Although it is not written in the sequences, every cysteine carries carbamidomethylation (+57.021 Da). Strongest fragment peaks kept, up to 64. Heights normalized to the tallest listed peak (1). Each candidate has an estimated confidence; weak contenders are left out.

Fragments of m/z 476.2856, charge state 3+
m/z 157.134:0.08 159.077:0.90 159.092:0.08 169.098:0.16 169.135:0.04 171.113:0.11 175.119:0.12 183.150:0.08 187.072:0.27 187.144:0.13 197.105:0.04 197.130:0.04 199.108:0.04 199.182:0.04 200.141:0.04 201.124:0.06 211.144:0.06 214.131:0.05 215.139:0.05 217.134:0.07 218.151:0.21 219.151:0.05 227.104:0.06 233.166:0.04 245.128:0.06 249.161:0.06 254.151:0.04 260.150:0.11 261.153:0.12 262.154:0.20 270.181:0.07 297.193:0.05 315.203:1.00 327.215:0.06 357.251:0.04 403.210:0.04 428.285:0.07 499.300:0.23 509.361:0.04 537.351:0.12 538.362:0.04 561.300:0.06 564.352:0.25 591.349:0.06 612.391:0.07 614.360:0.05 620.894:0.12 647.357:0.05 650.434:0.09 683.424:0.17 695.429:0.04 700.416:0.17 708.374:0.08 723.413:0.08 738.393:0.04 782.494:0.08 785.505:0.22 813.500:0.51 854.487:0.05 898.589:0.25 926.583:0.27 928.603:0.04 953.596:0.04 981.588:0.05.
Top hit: DAIGRPIIYIPAK
Probability correct: 99%
PTMs: none
Molecular formula: C67H111N17O17
Calculated monoisotopic mass: 1425.8344 Da
Explained intensity: 40%
Backbone bonds with an ion: 7 of 12
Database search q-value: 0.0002
Observed mass: 1425.835 Da
Order not shown by the fragments: D1-A2, G4-I7, A12-K13
Labelled peaks: a(2) 159.077; b(2) 187.072; y(2)-H2O 200.141; y(2)-NH3 201.124; y(2) 218.151; y(3)-H2O 297.193; y(3) 315.203; internal IGR 327.215; y(4) 428.285; y(10)^2 564.352; y(5) 591.349; y(11)^2 620.894; b(7) 723.413

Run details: The material is from Bombyx mori. The sample: material: whole animal; time: egg, freshly laid (white); stage: egg. The digest was prepared with trypsin. The mass spectrometer used was Orbitrap Exploris 480, with HCD as the fragmentation method.